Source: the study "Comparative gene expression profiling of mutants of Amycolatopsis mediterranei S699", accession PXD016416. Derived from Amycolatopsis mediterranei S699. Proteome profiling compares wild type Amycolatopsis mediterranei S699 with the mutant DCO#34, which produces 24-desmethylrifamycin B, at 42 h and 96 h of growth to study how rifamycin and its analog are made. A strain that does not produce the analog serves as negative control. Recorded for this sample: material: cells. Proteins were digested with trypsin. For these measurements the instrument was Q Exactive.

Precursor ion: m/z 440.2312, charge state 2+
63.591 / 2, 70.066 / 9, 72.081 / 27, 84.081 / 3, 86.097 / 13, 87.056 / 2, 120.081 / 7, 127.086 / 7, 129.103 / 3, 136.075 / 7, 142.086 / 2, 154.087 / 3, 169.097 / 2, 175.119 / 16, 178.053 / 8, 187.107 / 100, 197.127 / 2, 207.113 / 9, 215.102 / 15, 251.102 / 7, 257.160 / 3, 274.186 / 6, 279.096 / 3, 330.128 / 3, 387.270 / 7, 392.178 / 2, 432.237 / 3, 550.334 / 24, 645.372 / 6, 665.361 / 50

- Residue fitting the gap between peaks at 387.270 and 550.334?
  A difference of 163.064 is observed; it matches tyrosine (Y), residue mass 163.063.

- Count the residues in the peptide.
  It has 7 residues.

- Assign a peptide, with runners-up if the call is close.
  {"DVDYLVR": "high"}

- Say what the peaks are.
  72.081: Imm-V; 86.097: Imm-L/I; 136.075: Imm-Y; 175.119: y1; 187.107: a2; 215.102: b2; 251.102: internal DY-CO; 257.160: y2-NH3; 274.186: y2; 279.096: internal DY; 330.128: b3; 387.270: y3; 392.178: internal DYL; 550.334: y4; 665.361: y5

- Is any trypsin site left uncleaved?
  No missed sites.

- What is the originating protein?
  Protein translocase subunit SecA (secA, A0A9R0NSB5), residues 312 to 318.